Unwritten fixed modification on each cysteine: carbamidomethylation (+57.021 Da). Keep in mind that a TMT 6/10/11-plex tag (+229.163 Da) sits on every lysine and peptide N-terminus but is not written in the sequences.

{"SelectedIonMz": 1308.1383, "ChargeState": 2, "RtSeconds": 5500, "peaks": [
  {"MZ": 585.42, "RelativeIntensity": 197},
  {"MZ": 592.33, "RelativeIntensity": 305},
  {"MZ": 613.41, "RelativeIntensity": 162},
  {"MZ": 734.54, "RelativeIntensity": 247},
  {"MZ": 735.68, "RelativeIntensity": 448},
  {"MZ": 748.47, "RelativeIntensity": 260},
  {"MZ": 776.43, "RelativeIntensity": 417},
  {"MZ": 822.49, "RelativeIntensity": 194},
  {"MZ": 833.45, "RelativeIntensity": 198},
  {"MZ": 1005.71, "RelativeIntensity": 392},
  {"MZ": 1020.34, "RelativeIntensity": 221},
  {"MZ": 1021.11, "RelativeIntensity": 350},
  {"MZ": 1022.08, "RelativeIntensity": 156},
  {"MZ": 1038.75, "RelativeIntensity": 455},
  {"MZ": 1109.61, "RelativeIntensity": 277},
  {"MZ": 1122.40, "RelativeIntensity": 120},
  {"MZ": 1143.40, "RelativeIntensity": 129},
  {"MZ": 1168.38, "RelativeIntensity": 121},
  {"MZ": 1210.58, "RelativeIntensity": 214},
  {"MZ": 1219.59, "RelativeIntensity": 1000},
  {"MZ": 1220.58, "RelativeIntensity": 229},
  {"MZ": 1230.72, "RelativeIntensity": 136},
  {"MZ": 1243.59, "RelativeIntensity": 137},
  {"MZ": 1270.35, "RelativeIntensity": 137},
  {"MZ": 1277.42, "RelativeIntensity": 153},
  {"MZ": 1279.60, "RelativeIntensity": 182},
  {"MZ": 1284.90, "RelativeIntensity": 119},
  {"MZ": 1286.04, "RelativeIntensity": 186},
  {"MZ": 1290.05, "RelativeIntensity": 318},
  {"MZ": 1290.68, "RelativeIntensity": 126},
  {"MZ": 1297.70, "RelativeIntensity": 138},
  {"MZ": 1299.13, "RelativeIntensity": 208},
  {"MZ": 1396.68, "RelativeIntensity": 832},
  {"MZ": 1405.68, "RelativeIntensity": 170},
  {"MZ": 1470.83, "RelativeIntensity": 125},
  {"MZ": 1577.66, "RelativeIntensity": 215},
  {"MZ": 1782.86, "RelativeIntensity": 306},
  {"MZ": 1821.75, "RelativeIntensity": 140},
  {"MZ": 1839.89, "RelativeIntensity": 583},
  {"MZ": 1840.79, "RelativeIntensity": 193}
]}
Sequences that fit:
1. TGGPAYGPSSDVSTASETESEK (99%)
Chemical formula: C104[13C]8H177N25[15N]2O44 | Intensity explained: 61% | From protein: RNA-binding protein FXR2 (FXR2, P51116) | Location: 438-459 | Species: Homo sapiens | Precursor neutral mass: 2614.262 Da
Interpreted peaks:
a5 585.42
y3 592.33
b5 613.41
a6 748.47
b6 776.43
y5 822.49
b7 833.45
y8 1109.61
y9 1210.58
b11 1219.59
b11 isotope 1220.58
y10-18 1279.60
a12 1290.68
y10 1297.70
prec-18^2+ 1299.13
y11 1396.68
b13 1405.68
b15 1577.66
y15 1782.86
y16 1839.89
y16 isotope 1840.79

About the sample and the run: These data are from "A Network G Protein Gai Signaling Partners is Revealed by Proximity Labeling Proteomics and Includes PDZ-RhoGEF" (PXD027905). The biological source of the sample is Homo sapiens. Enzymatic digestion was performed using trypsin. Spectra were acquired by CID fragmentation; the instrument was Orbitrap Fusion. Low-resolution MS/MS; allow 0.5 m/z on fragment masses.